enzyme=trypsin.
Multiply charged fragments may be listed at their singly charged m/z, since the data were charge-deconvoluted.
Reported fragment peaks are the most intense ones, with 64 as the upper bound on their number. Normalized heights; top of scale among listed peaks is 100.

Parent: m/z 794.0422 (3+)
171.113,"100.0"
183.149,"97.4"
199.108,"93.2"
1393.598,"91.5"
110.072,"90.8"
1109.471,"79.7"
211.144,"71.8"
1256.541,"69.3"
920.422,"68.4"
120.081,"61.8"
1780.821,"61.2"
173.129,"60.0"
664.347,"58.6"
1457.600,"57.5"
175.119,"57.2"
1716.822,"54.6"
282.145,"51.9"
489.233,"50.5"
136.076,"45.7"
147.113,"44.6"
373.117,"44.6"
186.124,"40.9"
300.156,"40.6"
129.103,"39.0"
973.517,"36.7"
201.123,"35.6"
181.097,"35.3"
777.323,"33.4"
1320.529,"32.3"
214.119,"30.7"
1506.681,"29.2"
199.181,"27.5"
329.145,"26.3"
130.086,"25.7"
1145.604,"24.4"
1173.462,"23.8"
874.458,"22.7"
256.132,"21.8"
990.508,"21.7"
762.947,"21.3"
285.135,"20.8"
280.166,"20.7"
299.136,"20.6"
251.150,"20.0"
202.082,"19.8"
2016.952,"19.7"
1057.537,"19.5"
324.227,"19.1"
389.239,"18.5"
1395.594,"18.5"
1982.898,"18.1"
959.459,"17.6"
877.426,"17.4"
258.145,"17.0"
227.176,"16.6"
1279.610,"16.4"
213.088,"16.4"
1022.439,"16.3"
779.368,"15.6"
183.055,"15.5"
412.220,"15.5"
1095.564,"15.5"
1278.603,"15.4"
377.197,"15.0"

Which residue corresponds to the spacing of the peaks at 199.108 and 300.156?
The two peaks differ by 101.048; this matches threonine (T), residue mass 101.048.

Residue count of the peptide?
It has 21 residues.

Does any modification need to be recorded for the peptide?
Yes, this peptide has carbamidomethylation on C13 and oxidation on M14.

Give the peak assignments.
171.113 a2+ | 199.108 b2+ | 1393.598 y12-CH4SO+ | 110.072 imm H | 1109.471 y10-CH4SO+ | 1256.541 y11-CH4SO+ | 120.081 imm F | 1780.821 y15+ | 664.347 y6+ | 1457.600 y12+ | 175.119 y1+ | 1716.822 y15-CH4SO+ | 282.145 b3-H2O+ | 300.156 b3+ | 181.097 b2-H2O+ | 1320.529 y11+ | 1506.681 y13-CH4SO+ | 1173.462 y10+ | 299.136 int(SNP) | 324.227 int(PIL) | 1022.439 y9-CH4SO+ | 779.368 y7+ | 412.220 int(SNPI) | 377.197 y3+

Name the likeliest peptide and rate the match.
TPTVSNPILHFSC(+57.02)M(+15.99)DSSIAMR [secure, 99%]

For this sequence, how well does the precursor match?
Since the calculated m/z is 794.0413, the error works out to +1.1 ppm.